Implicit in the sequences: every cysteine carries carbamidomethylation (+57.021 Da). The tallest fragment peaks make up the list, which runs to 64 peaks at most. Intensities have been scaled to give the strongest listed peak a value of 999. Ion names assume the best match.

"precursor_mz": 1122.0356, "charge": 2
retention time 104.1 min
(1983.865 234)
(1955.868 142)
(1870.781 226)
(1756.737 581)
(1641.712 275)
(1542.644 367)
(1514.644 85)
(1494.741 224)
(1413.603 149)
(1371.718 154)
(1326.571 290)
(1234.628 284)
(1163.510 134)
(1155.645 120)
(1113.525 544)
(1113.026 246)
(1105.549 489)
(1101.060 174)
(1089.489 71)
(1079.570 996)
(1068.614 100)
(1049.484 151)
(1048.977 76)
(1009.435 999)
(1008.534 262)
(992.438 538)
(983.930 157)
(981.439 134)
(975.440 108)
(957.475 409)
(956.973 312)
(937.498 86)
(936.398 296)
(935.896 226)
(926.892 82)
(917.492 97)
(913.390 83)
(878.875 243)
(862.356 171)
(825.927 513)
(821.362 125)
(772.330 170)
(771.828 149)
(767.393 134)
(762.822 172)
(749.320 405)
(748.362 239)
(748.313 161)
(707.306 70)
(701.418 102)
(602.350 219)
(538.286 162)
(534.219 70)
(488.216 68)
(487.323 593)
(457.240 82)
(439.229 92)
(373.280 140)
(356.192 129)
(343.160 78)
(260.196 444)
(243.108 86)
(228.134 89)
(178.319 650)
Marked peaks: y2 +LK (260.196), y3 +L (373.280), y4 +N (487.323), y5 +D (602.350), y6 +V (701.418), y8 +SE (917.492), y11 +PGY (1234.628), y13 +PY (1494.741), y14^2 +R (825.927), y16^2 +FD (956.973), b7 (749.320), b9 +PY (1009.435), b11 +PG (1163.510), b12 +Y (1326.571), b13 +S (1413.603), b13^2 (707.306), b14 +E (1542.644), b14^2 (771.828), b15 +V (1641.712), b15^2 (821.362), b16 +D (1756.737), b16^2 (878.875), b17 +N (1870.781), b17^2 (935.896), b18 +L (1983.865), b18^2 (992.438), b19^2 +L (1048.977), y18-NH3^2 (1049.484), b14-H2O^2 (762.822), b17-H2O^2 (926.892), b18-NH3^2 (983.930), a9 (981.439), a14 (1514.644), a18 (1955.868), parent-H2O^2 (1113.026), parent-NH3^2 (1113.525), internal-NL (228.134), internal-DNL (343.160), internal-PGYSE (534.219), b14^2 13C (772.330), b17^2 13C (936.398), y16^2 13C (957.475)
Sequences that fit:
- AGSDFDRPYPGYSEVDNLLK - near certain
PTMs: none; Elemental formula: C100H147N25O34; Precursor error: +1.1 ppm; Explained intensity: 70%; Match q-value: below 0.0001; Neutral mass: 2242.057 Da; Order taken from the database: A1-D4, F5-D6, P8-Y9, P10-G11

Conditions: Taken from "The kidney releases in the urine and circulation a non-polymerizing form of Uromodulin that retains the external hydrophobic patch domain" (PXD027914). Conditions of this sample: organism: Homo sapiens; method: Orbitrap Fusion Lumos, trypsin digest, EThcD. Peptides were generated by digestion with trypsin. The method of fragmentation was HCD.